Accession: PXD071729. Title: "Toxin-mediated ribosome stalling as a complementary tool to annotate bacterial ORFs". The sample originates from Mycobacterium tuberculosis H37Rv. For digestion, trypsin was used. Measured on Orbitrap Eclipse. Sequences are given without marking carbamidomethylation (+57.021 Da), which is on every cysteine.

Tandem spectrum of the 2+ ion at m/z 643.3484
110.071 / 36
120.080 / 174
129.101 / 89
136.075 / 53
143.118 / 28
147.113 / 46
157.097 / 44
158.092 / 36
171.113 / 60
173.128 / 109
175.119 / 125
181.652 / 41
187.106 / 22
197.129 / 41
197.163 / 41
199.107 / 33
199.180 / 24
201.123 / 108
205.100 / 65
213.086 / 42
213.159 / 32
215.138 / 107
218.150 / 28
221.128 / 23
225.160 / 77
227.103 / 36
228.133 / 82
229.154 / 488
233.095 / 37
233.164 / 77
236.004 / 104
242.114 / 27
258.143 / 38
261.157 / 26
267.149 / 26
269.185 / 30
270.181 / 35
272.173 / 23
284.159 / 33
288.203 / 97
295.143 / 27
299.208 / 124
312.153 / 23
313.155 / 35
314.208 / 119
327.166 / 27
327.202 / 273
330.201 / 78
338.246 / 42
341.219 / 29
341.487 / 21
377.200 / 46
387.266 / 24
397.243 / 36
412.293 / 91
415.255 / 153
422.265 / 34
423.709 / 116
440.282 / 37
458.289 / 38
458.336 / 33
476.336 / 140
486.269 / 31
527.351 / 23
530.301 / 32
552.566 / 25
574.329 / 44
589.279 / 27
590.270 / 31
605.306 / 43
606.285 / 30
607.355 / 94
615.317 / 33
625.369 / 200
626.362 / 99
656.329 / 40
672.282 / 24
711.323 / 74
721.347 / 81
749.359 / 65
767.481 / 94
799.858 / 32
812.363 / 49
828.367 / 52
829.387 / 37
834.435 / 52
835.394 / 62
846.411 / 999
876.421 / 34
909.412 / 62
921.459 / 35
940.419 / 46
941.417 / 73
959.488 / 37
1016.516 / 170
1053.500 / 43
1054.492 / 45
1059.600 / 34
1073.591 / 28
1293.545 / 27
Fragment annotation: 846.411 (y8); 327.202 (b4); 120.080 (imm(F)); 1016.516 (y10); 175.119 (y1); 299.208 (a4); 423.709 (y8(2+)); 412.293 (a5); 129.101 (a2); 749.359 (y7); 157.097 (b2); 605.306 (y5); 959.488 (y9); 440.282 (b5); 829.387 (y8-NH3); 158.092 (y1-NH3); 270.181 (b3); 242.114 (int(PGS))
Peptide call: GVIGLPGSPFGER
Estimated probability: 0.99
Alternative assignments: none
Modifications: none | Elemental formula: C58H92N16O17 | Theoretical neutral mass: 1284.6826 Da | Explained intensity: 35% | Organism: Mycobacterium tuberculosis | Residues whose order the peaks leave open: G1-V2, G7-S8, P9-E12